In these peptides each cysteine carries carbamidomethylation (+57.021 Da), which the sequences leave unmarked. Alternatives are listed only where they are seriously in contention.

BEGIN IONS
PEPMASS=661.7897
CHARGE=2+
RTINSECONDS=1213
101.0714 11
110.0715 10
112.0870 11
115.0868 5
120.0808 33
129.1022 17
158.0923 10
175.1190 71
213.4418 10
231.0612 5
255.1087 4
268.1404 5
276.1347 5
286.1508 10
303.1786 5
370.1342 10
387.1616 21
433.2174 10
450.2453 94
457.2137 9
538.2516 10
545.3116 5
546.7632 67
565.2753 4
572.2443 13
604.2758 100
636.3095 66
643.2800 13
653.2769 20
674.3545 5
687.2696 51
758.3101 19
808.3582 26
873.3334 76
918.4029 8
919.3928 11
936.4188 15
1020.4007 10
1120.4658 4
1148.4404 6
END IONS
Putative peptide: DDRQGDADFQR
Probability correct: 0.99
Calculated monoisotopic mass: 1321.5647 Da
Precursor mass error: +0.1 ppm
Intensity explained: 90%
Bond coverage: 10 of 10
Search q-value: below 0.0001
Organism: Dreissena polymorpha
Neutral mass: 1321.565 Da
Residues whose order the peaks leave open: none
Marked peaks:
* 101.0714 = immonium Q
* 112.0870 = immonium R-NH3
* 120.0808 = immonium F
* 158.0923 = y1-NH3
* 175.1190 = y1
* 231.0612 = b2
* 276.1347 = int(FQ)
* 286.1508 = y2-NH3
* 303.1786 = y2
* 370.1342 = b3-NH3
* 387.1616 = b3
* 433.2174 = y3-NH3
* 450.2453 = y3
* 457.2137 = int(DRQG)
* 538.2516 = y9-NH3^2
* 546.7632 = y9^2
* 565.2753 = y4
* 572.2443 = b5
* 604.2758 = y10^2
* 636.3095 = y5
* 653.2769 = precursor-NH3^2
* 687.2696 = b6
* 758.3101 = b7
* 808.3582 = y7
* 873.3334 = b8
* 918.4029 = y8-H2O
* 919.3928 = y8-NH3
* 936.4188 = y8
* 1020.4007 = b9

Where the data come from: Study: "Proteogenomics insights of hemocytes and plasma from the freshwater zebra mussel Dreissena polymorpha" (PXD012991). The sample derives from Dreissena polymorpha. Proteins were digested with trypsin. Acquired on Q Exactive.